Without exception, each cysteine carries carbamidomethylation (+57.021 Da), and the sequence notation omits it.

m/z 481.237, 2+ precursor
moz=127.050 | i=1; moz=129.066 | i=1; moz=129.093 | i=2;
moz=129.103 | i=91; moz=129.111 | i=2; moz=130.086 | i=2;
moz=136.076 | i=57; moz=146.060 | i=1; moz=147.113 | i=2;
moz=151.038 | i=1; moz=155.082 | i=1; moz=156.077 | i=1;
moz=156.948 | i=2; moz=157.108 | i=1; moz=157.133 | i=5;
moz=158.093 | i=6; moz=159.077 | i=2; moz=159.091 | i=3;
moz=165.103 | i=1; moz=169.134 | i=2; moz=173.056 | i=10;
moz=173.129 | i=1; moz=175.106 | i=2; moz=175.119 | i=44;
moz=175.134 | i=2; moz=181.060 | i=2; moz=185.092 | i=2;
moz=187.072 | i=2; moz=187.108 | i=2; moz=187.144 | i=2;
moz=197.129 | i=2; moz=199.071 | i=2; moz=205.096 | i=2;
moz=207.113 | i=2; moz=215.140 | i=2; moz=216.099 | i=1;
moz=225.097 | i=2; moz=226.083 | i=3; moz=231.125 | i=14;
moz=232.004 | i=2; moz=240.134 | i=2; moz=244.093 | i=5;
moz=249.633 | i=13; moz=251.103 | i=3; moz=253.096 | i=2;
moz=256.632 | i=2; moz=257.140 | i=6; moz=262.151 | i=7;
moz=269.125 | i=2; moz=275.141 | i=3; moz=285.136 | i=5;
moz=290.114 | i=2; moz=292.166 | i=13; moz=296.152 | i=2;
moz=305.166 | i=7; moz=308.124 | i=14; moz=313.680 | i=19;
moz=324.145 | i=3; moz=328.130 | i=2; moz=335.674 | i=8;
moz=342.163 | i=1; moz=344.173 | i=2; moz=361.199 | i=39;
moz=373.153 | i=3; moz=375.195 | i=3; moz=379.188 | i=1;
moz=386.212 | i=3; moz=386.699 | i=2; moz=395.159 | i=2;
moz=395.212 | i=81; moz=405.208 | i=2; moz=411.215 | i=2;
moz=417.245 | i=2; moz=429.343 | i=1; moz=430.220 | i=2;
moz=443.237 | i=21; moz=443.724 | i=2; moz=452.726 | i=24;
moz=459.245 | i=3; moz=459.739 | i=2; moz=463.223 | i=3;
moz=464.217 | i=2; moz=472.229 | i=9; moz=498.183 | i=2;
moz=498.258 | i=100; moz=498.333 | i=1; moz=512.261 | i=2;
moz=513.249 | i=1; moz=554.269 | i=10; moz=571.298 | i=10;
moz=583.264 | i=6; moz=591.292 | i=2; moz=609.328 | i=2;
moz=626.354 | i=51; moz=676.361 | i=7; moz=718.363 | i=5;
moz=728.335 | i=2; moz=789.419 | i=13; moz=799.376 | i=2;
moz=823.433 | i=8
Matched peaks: y1+ 175.12, y2+ 361.20, y3+ 498.26, y4+ 626.35, y4++ 313.68, y5+ 789.42, y5++ 395.21, y6++ 452.73, b2+ 173.06, b4+ 464.22, y1-H2O+ 157.11, y1-NH3+ 158.09, y2-NH3+ 344.17, y4-NH3+ 609.33, y4-NH3++ 305.17, y5-NH3++ 386.70, y6-H2O++ 443.72, b5-H2O+ 583.26, a3+ 308.12, precursor-H2O++ 472.23, internal YK 292.17, internal HW-CO 296.15, internal HW 324.15, Imm-Y 136.08, Imm-W 159.09
Match: GDYKHWR
Chance of being right: 0.99
Lower-ranked matches: n/a
Formula: C44H60N14O11; Backbone bonds with an ion: 6 of 6; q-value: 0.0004; Specificity: one end was not made by the enzyme

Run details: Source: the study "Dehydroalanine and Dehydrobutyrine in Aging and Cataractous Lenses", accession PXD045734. The sample was taken from Homo sapiens. The study quantifies dehydroalanine and dehydrobutyrine modifications on human lens proteins as a function of donor age and age-related nuclear cataract. Lenses from donors of different age groups, with or without cataract, were dissected into regions and fractionated by solubility before label-free proteomics. The sample: material: lens fiber cells; extract: urea-soluble fraction; lens region: inner nucleus. Protease used: trypsin. Fragmentation was carried out by HCD, with Q Exactive as the instrument.